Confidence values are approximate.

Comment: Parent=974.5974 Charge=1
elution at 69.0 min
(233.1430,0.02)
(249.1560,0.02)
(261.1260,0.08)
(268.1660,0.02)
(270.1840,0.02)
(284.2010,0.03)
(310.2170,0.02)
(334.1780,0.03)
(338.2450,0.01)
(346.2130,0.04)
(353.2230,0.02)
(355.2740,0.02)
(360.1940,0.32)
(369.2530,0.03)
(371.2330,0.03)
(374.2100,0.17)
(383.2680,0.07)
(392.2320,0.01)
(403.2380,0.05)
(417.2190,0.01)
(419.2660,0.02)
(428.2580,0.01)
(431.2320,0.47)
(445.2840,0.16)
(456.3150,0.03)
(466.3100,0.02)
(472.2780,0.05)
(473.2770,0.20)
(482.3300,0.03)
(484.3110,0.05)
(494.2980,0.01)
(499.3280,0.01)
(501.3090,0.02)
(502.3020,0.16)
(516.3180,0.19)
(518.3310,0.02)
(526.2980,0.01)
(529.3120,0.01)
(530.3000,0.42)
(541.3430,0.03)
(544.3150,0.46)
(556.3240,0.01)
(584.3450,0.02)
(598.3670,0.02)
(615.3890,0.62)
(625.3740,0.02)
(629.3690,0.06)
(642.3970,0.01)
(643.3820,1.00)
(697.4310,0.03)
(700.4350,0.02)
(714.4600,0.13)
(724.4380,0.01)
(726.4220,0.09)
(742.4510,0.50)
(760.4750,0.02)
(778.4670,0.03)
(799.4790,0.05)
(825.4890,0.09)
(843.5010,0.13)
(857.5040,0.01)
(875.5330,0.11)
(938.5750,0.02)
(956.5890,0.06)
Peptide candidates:
  VPYIGIVTI 0.99
Theoretical neutral mass: 973.5848 Da; Precursor mass error: +5.4 ppm; Matched intensity: 83%; Backbone bonds with an ion: 8 of 8; Source protein: Signal peptidase complex catalytic subunit SEC11A (SEC11A, P67812); Location: 146-154; Organism: Homo sapiens; Stretches of unproven order: none
Assignments:
mz,ion
778.4670,y7+
875.5330,y8+
360.1940,b3+
473.2770,b4+
530.3000,b5+
643.3820,b6+
742.4510,b7+
843.5010,b8+
484.3110,y5-H2O+
760.4750,y7-H2O+
857.5040,y8-H2O+
625.3740,b6-H2O+
724.4380,b7-H2O+
825.4890,b8-H2O+
445.2840,a4+
502.3020,a5+
615.3890,a6+
714.4600,a7+
956.5890,parent-H2O+
261.1260,internal PY
270.1840,internal GIV
284.2010,internal IGI
334.1780,internal YIG
371.2330,internal GIVT
374.2100,internal PYI
383.2680,internal IGIV
431.2320,internal PYIG
544.3150,internal PYIGI

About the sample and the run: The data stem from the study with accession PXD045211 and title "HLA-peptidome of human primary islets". Biological source: Homo sapiens. A protease was not used on the sample before the peptides were measured. Tandem mass spectra were obtained on timsTOF SCP.